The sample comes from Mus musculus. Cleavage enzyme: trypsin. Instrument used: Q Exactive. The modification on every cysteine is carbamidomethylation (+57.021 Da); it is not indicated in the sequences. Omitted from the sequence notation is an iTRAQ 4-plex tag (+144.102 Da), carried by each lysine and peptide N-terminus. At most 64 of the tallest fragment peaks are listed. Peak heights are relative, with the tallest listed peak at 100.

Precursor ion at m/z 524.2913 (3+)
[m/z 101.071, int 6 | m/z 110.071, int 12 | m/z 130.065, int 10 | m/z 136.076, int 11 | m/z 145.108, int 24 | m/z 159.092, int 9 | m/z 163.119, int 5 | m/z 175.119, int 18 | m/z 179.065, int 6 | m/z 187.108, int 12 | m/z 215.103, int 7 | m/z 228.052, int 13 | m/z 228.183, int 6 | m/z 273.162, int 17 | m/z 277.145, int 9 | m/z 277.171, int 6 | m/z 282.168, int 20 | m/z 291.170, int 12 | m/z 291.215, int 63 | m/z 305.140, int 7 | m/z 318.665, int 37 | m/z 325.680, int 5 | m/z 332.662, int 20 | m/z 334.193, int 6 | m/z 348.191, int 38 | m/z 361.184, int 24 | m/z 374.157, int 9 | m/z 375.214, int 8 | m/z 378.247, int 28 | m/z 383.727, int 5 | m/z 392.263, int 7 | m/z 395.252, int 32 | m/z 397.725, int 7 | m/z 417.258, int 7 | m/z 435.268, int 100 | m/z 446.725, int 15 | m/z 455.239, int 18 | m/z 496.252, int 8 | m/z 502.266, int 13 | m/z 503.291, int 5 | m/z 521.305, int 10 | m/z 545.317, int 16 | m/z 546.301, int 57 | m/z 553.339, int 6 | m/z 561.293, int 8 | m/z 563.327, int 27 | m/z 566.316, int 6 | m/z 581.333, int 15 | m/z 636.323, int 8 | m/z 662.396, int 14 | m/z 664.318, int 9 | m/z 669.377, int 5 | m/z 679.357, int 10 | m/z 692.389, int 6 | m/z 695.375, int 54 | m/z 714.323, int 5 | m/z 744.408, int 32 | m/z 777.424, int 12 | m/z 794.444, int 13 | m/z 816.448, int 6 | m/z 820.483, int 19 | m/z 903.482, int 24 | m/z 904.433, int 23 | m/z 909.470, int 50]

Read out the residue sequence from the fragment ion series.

The precursor at m/z 524.2913, charge 3+, has a neutral mass of 1569.852 Da.

y-ion ladder, read starting at the C-terminus, from H2O plus a proton (19.018):
y1 291.215: +272.197 = K(+144.10)
y2 378.247: +87.032 = S
y3 435.268: +57.021 = G
y4 563.327: +128.059 = Q
y5 662.396: +99.069 = V
y6 777.424: +115.028 = D
MH+ exceeds the last y ion by 793.44, corresponding to a stretch that the mass alone does not identify

b series read N-terminus first; origin at a proton (1.007):
b1 282.168: +281.161 = H with the terminal +144.10
b2 395.252: +113.084 = L/I
b3 581.333: +186.081 = W
b4 695.375: +114.042 = N
b5 794.444: +99.069 = V
b6 909.470: +115.026 = D

HLWNVDVQGSK, calculated mass 1569.851 Da, is the peptide that was matched. The steps do not tell L from I, so the letters chosen there are not shown by the ladders.

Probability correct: 99%
Peaks accounted for: 291.215: y1 | 378.247: y2 | 435.268: y3 | 563.327: y4 | 662.396: y5 | 777.424: y6 | 282.168: b1 | 395.252: b2 | 581.333: b3 | 291.170: b3++ | 695.375: b4 | 348.191: b4++ | 794.444: b5 | 397.725: b5++ | 909.470: b6 | 455.239: b6++ | 417.258: y3-H2O | 545.317: y4-H2O | 546.301: y4-NH3 | 273.162: y4-H2O++ | 446.725: b6-NH3++ | 553.339: a3 | 187.108: internal VD-CO | 215.103: internal VD | 101.071: imm Q | 110.071: imm H | 159.092: imm W | 145.108: whole tag